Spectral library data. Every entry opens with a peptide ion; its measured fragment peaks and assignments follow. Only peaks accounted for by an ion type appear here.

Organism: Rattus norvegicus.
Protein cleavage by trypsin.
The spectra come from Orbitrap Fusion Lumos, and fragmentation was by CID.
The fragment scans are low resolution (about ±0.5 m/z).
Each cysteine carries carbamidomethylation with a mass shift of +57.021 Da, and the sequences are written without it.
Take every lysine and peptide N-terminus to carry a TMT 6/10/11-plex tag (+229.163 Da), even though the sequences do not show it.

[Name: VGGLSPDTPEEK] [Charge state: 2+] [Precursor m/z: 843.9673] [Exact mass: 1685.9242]
|Peak m/z|Intensity|label|
|---|---|---|
|376.24|157|y1+|
|443.24|197|b3+|
|505.34|171|y2+|
|528.30|151|a4+|
|556.38|276|b4+|
|615.38|109|a5+|
|643.39|427|b5+|
|731.42|472|y4+|
|815.43|122|y5-NH3+|
|832.46|942|y5+|
|833.28|143|y5+ M+1|
|835.06|805|p-H2O++|
|855.47|999|b7+|
|947.60|75|y6+|
|956.52|208|b8+|
|1044.55|623|y7+|
|1131.65|289|y8+|
|1182.71|168|b10+|
|1311.67|354|b11+|
|1358.75|182|y11+|
//
Match confidence: near certain

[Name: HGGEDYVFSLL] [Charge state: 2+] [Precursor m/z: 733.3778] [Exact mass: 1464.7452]
|Peak m/z|Intensity|label|
|---|---|---|
|479.23|42|y4+|
|494.26|193|b7++|
|567.77|226|b8++|
|602.36|999|b9-H2O++|
|611.32|264|b9++|
|658.81|902|b10-H2O++|
|724.42|88|p-H2O++|
|888.39|37|b6+|
|987.45|203|b7+|
|1134.54|104|b8+|
|1203.57|30|b9-H2O+|
|1221.58|25|b9+|
//
Match confidence: near certain

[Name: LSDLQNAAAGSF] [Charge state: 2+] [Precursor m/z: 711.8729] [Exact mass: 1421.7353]
|Peak m/z|Intensity|label|
|---|---|---|
|253.14|41|y2+|
|310.18|47|y3+|
|363.10|53|y4-H2O+|
|381.21|93|y4+|
|452.25|78|y5+|
|523.17|57|y6+|
|702.86|999|p-H2O++|
|786.39|62|b5+|
|900.45|39|b6+|
|971.51|233|b7+|
|1042.56|358|b8+|
|1113.59|267|b9+|
|1170.72|54|b10+|
//
Match confidence: near certain

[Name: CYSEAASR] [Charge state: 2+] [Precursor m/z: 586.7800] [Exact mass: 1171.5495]
|Peak m/z|Intensity|label|
|---|---|---|
|175.11|59|y1+|
|245.09|85|y2-NH3+|
|362.12|48|a1+|
|386.26|88|y4-H2O+|
|390.16|165|b1+|
|404.20|491|y4+|
|516.15|74|y5-NH3+|
|525.28|81|a2+|
|533.19|136|y5+|
|553.42|107|b2+|
|577.87|999|p-H2O++|
|620.22|140|y6+|
|741.41|82|a4+|
|751.36|83|b4-H2O+|
|769.24|747|b4+|
|783.31|263|y7+|
|840.43|382|b5+|
|911.41|443|b6+|
|980.33|122|b7-H2O+|
|998.45|670|b7+|
|999.26|51|b7+ M+1|
//
Match confidence: near certain

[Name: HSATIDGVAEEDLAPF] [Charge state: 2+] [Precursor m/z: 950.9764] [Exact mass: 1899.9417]
|Peak m/z|Intensity|label|
|---|---|---|
|727.91|398|b12++|
|739.63|29|b5+|
|784.44|383|b13++|
|819.93|999|b14++|
|854.38|77|b6+|
|855.28|24|b6+ M+1|
|883.50|52|a7+|
|1010.53|62|b8+|
|1047.56|22|y10+|
|1081.62|44|b9+|
|1210.76|27|b10+|
|1567.76|29|b13+|
|1638.92|240|b14+|
|1639.89|19|b14+ M+1|
//
Match confidence: near certain

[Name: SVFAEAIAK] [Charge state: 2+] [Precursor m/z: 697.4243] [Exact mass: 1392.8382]
|Peak m/z|Intensity|label|
|---|---|---|
|317.21|200|b1+|
|376.22|776|y1+|
|416.23|319|b2+|
|447.31|696|y2+|
|539.26|175|y8++|
|560.37|496|y3+|
|563.27|457|b3+|
|631.38|727|y4+|
|634.37|251|b4+|
|688.44|999|p-H2O++|
|760.40|456|y5+|
|763.40|799|b5+|
|831.53|502|y6+|
|834.45|710|b6+|
|947.52|556|b7+|
|978.55|759|y7+|
|1018.61|301|b8+|
|1077.61|348|y8+|
//
Match confidence: near certain